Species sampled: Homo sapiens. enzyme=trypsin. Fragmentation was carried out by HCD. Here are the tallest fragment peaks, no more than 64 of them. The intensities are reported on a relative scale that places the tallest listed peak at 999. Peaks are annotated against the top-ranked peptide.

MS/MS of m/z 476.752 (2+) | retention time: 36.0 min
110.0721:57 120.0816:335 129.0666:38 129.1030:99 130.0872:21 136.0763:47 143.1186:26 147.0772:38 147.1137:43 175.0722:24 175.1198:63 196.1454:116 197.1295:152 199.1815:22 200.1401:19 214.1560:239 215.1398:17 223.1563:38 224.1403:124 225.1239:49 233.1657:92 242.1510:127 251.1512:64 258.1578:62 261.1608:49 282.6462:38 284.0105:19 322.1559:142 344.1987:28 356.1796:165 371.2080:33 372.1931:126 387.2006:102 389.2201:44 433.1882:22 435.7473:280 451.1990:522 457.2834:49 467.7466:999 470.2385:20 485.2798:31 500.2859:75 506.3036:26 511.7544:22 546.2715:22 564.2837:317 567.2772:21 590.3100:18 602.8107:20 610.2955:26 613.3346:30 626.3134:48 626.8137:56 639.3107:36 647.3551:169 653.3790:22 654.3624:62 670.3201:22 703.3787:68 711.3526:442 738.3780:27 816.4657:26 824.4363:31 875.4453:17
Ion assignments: 175.1198 y1; 322.1559 y2; 451.1990 y3; 564.2837 y4; 282.6462 y4++; 711.3526 y5; 356.1796 y5++; 824.4363 y6; 242.1510 b2; 389.2201 b3; 258.1578 y2-CH4SO; 387.2006 y3-CH4SO; 433.1882 y3-H2O; 500.2859 y4-CH4SO; 546.2715 y4-H2O; 647.3551 y5-CH4SO; 224.1403 b2-H2O; 225.1239 b2-NH3; 371.2080 b3-H2O; 372.1931 b3-NH3; 485.2798 b4-NH3; 613.3346 b5-H2O; 214.1560 a2; 467.7466 p-H2O++; 233.1657 internal LF-CO; 261.1608 internal LF; 120.0816 immonium F
ID: QLFIEM[Oxidation]R
Reliability: 99%
Modifications: oxidation on M6; Chemical formula: C42H69N11O12S; Matched intensity: 72%; Source protein: Dystrobrevin beta (DTNB, O60941); Protein positions: 17-23; Organism: Homo sapiens; Neutral mass: 951.489 Da; Stretches of unproven order: none